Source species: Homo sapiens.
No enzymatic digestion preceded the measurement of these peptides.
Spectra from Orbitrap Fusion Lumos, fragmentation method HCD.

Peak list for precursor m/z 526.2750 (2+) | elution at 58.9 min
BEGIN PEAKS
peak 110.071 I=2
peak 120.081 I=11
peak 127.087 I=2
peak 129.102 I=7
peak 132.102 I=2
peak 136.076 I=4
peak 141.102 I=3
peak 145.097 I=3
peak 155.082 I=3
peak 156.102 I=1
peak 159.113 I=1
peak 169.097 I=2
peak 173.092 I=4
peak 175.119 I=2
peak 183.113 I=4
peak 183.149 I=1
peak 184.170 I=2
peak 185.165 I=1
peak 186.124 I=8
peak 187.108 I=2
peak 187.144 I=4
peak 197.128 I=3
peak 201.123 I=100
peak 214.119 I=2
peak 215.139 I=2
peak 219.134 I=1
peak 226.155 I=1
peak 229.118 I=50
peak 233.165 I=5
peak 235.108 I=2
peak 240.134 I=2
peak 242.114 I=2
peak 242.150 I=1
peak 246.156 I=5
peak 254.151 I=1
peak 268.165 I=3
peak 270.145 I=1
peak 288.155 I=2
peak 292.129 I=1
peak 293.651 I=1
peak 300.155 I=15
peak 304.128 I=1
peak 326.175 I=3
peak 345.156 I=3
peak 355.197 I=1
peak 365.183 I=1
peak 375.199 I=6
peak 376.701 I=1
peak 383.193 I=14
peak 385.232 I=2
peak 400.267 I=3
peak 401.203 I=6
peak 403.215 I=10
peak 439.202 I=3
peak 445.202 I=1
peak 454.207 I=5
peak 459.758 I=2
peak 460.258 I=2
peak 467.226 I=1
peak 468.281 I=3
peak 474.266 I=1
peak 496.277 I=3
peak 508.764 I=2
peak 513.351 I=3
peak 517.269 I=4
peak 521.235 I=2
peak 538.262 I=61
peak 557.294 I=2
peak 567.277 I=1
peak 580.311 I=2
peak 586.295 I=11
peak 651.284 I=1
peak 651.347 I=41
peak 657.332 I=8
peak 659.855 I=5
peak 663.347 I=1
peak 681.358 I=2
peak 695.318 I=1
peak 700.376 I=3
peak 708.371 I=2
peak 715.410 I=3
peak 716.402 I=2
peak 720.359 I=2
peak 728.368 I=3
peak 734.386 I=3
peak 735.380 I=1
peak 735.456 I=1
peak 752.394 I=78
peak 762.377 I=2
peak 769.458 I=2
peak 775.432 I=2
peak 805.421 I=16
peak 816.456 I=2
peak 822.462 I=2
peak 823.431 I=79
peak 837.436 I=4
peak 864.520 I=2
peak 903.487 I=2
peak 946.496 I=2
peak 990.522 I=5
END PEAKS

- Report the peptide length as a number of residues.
  9 residues.

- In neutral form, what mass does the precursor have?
  1050.535 Da, which is the difference m/z − 1.00728 multiplied by 2.

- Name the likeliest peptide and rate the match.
  DLATIYERA (0.99)

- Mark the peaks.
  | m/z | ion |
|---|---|
| 201.123 | a2 |
| 823.431 | y7 |
| 752.394 | y6 |
| 538.262 | y4 |
| 229.118 | b2 |
| 651.347 | y5 |
| 805.421 | y7-H2O |
| 300.155 | b3 |
| 383.193 | b4-H2O |
| 403.215 | y7-H2O++ |
| 401.203 | b4 |
| 375.199 | y3 |
| 246.156 | y2 |
| 517.269 | parent-H2O++ |
| 136.076 | immonium Y |
| 173.092 | internal-AT |
| 187.144 | internal-TI-CO |
| 734.386 | y6-H2O |
| 496.277 | b5-H2O |
| 326.175 | y5++ |
| 145.097 | internal-AT-CO |
| 155.082 | internal-AT-H2O |
| 197.128 | internal-TI-H2O |
| 521.235 | y4-NH3 |
| 215.139 | internal-TI |
| 460.258 | y8-H2O++ iso1 |
| 459.758 | y8-H2O++ |
| 376.701 | y6++ |

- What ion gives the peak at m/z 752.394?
  The peak at m/z 752.394 is y6: the last 6 residues (TIYERA), charge 1+.